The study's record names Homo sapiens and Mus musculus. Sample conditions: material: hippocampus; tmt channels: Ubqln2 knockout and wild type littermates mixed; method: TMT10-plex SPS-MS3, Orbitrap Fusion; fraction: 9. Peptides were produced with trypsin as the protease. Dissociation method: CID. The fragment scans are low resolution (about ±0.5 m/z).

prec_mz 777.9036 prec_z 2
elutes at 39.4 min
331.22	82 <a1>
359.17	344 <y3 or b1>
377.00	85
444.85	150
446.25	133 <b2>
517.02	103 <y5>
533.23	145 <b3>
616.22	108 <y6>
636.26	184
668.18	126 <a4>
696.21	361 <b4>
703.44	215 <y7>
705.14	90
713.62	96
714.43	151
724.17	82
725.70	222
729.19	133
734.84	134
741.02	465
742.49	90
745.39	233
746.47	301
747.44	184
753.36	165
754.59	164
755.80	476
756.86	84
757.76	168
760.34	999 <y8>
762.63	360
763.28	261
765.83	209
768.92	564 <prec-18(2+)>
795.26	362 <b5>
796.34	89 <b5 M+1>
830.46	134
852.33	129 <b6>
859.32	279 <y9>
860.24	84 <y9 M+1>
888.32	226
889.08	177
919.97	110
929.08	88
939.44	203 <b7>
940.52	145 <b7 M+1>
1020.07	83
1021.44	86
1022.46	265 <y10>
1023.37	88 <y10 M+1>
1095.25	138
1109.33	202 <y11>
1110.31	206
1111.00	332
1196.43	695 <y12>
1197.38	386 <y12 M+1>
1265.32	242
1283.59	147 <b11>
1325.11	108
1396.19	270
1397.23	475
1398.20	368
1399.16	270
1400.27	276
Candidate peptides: {"[+229.1629]-ESSYVGSVGTSPR": "very strong, 99%"}
Mods: a TMT 6/10/11-plex tag on the N-terminus; Elemental formula: C63[13C]4H108N17[15N]O24; Monoisotopic mass: 1553.7888 Da; Share of listed intensity explained: 44%; Bonds covered: 9 of 12; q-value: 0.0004